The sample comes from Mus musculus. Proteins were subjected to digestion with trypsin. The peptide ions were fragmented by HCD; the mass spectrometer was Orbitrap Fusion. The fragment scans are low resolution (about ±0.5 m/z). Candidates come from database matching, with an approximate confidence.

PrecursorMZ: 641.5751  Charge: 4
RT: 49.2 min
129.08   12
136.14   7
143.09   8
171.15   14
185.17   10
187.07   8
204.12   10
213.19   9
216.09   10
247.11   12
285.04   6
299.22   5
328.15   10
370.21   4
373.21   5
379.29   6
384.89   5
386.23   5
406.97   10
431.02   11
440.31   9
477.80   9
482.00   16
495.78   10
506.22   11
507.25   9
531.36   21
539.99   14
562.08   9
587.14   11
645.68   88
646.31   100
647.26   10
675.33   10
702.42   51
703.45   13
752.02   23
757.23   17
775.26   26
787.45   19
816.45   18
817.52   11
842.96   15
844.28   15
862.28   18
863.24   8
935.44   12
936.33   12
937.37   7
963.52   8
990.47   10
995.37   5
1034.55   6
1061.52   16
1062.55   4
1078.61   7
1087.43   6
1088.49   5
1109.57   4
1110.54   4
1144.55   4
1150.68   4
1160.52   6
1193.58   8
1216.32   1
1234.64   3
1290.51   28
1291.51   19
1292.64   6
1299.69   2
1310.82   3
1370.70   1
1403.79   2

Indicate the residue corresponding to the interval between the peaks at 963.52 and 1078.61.
Observed 115.09, residue mass 115.03, matched to aspartate (D).

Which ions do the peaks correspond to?
mz,ion
204.12,y2
816.45,y7
963.52,y8
1078.61,y9
539.99,y9++
1193.58,y10
1290.51,y11
646.31,y11++
431.02,y11+++
1403.79,y12
702.42,y12++
752.02,y13++
787.45,y14++
373.21,b3
587.14,b5
775.26,b7
862.28,b8
990.47,b9
531.36,b10++
1160.52,b11
1370.70,b13
129.08,y1-H2O
757.23,b7-H2O
844.28,b8-H2O
1061.52,b10 or y9-NH3
817.52,y7 isotope
863.24,b8 isotope
1291.51,y11 isotope

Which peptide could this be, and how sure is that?
SERDVSTSQAVLPDDFPRYPVGK 99%